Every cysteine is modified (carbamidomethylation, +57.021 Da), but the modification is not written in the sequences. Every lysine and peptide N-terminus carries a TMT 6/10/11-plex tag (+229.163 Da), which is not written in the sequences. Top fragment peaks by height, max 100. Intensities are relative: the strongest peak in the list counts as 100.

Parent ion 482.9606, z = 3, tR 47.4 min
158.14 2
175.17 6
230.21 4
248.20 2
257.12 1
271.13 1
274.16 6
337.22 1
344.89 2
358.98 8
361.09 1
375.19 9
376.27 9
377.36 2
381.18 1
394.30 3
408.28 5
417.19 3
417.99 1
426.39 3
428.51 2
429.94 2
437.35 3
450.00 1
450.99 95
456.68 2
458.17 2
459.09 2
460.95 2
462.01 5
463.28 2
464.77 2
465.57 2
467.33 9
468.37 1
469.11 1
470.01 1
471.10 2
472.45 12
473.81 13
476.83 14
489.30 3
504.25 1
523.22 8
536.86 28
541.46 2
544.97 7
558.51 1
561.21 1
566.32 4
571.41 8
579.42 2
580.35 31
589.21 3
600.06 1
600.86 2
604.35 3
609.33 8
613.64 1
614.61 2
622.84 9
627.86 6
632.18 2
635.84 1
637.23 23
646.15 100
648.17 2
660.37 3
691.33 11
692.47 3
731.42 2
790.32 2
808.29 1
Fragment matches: y_1 +R 175.17, y_3 +SL 375.19, y_5 +QE 632.18, y_7++ +KV 544.97, b_3++ +EKV 408.28, b_4++ +Q 472.45, b_5++ +E 536.86, b_6++ +S 580.35, b_7++ +L 637.23, y_1-NH3 158.14, b_6-H2O++ 571.41, precursor-H2O+++ 476.83
Best candidate: EKVQESLR 0.99
Mods: only the fixed ones | Formula: C57[13C]8H113N15[15N]2O19 | Monoisotopic mass: 1445.8608 Da | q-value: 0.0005 | Protein match: urocanate hydratase (PAPYR_5116, A0ABQ8UQS3) | Measured neutral mass: 1445.860 Da | Order not shown by the fragments: K2-V3

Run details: The sample is from Paratrimastix pyriformis. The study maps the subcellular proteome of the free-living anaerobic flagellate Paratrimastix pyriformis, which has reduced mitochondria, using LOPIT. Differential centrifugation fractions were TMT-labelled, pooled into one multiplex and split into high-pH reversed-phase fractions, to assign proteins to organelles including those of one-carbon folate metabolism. Recorded for this sample: material: cells; tmt channels: differential centrifugation subcellular fractions (LOPIT). Protease: trypsin. The mass spectrometer used was Orbitrap Fusion, with CID as the fragmentation method. Fragment m/z values are accurate only to about 0.5.